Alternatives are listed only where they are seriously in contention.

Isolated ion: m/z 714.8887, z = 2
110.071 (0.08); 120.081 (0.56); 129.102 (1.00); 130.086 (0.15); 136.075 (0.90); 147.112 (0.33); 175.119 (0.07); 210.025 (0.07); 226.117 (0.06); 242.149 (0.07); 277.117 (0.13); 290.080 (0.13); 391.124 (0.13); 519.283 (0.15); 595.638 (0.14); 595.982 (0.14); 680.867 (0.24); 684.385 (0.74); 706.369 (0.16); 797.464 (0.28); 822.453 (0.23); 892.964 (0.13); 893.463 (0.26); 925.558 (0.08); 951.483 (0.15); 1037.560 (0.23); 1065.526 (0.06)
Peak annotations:
| m/z | ion |
|---|---|
| 175.119 | y1 +R |
| 684.385 | y6 |
| 797.464 | y7 +L |
| 925.558 | y8 +K |
| 290.080 | b2 +C(+57.02)E |
| 391.124 | b3 +T |
| 706.369 | prec-NH3^2 |
Top candidate: C(+57.02)ETLKLPLMAPR
Confidence: almost certain
Molecular formula: C62H109N17O17S2 | Monoisotopic mass: 1427.7629 Da | Matched intensity: 24% | Cleavages seen: 6 of 11 | Protein: 3,4-dihydroxy-2-butanone 4-phosphate synthase (ribAB-I, Q88QH7) | Protein positions: 71-82 | Taxon: Pseudomonas putida

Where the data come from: Species of origin: Pseudomonas putida KT2440. Experimental condition: strain: PaW85 (KT2440 isogenic); material: whole cells; genotype: truA deletion; medium: M9 glucose + casamino acids; time: mid-log phase. Digestion protease: trypsin. Instrument for these spectra: LTQ Orbitrap XL.